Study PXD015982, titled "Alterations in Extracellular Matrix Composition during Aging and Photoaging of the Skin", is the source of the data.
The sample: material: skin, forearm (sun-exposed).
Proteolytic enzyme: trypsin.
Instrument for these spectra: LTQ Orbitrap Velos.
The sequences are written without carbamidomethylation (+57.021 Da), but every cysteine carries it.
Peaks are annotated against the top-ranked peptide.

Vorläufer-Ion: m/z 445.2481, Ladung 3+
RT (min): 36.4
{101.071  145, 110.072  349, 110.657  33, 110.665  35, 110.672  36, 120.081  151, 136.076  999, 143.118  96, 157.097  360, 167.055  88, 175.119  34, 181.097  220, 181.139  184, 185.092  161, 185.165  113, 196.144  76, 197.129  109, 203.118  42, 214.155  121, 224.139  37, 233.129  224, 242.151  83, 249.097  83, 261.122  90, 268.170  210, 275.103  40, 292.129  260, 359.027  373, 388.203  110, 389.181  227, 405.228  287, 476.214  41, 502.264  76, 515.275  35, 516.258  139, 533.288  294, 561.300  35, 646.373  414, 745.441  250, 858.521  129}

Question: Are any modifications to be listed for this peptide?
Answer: Yes, record a heavy SILAC label on R11.

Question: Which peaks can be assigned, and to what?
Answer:
101.07 → imm. Q
110.07 → imm. H
136.08 → imm. Y
157.10 → a2
181.14 → y1
185.09 → b2
203.12 → y3^2+
214.16 → internal QL-28
233.13 → internal PY-28
242.15 → internal QL
261.12 → internal PY
268.17 → y2
292.13 → internal YQ
388.20 → y3-17
389.18 → internal PYQ
405.23 → y3
476.21 → b4
502.26 → internal PYQL
515.28 → y4-18
516.26 → y4-17
533.29 → y4
646.37 → y5
745.44 → y6
858.52 → y7

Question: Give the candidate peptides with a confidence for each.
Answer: {"SPYQLVLQHSR(+6.02)": 0.99}

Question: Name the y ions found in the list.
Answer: y1, y2, y3, y4, y5, y6 and y7.